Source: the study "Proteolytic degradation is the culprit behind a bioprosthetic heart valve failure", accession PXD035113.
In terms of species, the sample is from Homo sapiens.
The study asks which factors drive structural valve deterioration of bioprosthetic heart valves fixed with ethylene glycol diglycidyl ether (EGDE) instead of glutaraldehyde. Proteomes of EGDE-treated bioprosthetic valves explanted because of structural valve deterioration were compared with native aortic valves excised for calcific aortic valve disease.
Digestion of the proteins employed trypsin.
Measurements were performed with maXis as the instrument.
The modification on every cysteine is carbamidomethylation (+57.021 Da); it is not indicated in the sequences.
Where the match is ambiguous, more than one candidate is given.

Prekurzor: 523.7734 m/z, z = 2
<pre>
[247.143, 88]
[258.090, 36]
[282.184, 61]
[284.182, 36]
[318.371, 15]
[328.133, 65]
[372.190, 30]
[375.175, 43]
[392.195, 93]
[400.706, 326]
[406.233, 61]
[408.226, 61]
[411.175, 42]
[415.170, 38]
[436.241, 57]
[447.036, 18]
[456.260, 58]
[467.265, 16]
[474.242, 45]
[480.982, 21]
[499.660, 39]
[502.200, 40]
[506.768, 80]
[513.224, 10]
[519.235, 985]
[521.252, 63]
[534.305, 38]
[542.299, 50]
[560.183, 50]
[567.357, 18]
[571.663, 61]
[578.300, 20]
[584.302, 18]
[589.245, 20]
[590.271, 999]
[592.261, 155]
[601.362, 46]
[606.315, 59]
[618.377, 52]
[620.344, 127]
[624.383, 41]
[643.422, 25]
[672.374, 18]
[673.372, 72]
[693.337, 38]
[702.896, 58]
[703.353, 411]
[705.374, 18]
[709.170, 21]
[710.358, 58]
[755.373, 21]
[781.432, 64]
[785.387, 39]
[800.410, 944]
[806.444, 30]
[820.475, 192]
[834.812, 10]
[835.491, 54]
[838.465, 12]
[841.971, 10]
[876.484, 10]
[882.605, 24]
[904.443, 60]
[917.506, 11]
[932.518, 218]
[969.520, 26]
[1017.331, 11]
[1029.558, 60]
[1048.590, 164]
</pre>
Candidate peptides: {"VFPLAPCSR": 0.99}
Modifications: only the fixed ones; Monoisotopic mass: 1045.5379 Da; Explained intensity: 58%; Bond coverage: 5 of 8; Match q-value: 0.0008; Neutral mass: 1045.532 Da; Residues whose order the peaks leave open: P6-R9
Fragment ions: y4 = 519.235; y5 = 590.271; y6 = 703.353; y7 = 800.410; y7(2+) = 400.706; y8(2+) = 474.242; b2 = 247.143; y4-NH3 = 502.200; y7-NH3(2+) = 392.195; int PC = 258.090